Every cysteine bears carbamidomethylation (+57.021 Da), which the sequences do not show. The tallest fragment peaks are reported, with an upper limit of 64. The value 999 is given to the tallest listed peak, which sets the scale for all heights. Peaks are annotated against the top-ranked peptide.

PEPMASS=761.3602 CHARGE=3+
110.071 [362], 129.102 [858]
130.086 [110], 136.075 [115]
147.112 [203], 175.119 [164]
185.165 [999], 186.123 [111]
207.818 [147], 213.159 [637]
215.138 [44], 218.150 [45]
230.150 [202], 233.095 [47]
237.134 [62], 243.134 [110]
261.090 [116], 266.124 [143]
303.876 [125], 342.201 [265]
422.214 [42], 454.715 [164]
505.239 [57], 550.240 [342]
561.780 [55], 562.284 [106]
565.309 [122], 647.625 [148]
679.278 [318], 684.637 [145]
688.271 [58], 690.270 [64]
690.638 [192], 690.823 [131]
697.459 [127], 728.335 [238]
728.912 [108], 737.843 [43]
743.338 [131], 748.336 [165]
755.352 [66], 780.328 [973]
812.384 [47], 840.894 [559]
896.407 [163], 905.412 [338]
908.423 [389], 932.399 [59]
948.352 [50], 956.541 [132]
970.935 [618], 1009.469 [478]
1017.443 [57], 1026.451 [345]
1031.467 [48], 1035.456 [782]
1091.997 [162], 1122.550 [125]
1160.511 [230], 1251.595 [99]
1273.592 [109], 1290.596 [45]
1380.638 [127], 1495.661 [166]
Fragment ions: y1 +R = 175.119 | y4 +SQC = 550.240 | y5 +E = 679.278 | y6 +T = 780.328 | y7 +K = 908.423 | y7^2+ = 454.715 | y8 +T = 1009.469 | y8^2+ = 505.239 | y9 +I = 1122.550 | y9^2+ = 561.780 | y10 +E = 1251.595 | y11 +E = 1380.638 | y11^2+ = 690.823 | y12 +D = 1495.661 | y12^2+ = 748.336 | y13^2+ +K = 812.384 | y14^2+ +G = 840.894 | y15^2+ +E = 905.412 | y16^2+ +M = 970.935 | y16^3+ = 647.625 | y17^2+ +E = 1035.456 | y17^3+ = 690.638 | y18^2+ +L = 1091.997 | y18^3+ = 728.335 | b2 +VL = 213.159 | b3 +E = 342.201 | b9 = 1031.467 | b10 +E = 1160.511 | b11 +I = 1273.592 | y15-18^2+ = 896.407 | y17-18^2+ = 1026.451 | a2 = 185.165 | parent-18^3+ = 755.352 | internal GK = 186.123 | internal IT = 215.138 | internal TK = 230.150 | internal EM-28 = 233.095 | internal LE = 243.134 | internal EM = 261.090
Peptide call: VLEMEGKDEEITKTESQCR (0.99)
Modifications: only the fixed ones; Molecular formula: C92H156N26O37S2; Monoisotopic mass: 2281.0566 Da; Precursor error: +0.9 ppm; Intensity explained: 75%; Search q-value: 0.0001; Protein: Filamin-A-interacting protein 1 (FILIP1, Q7Z7B0); Taxon: Homo sapiens; Measured neutral mass: 2281.059 Da

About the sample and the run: The sample was sourced from Homo sapiens. Sample conditions: material: right atrium biopsy; clinical group: mitral valve regurgitation; fraction: 3. Digestion: trypsin. Which instrument and fragmentation? Q Exactive and HCD.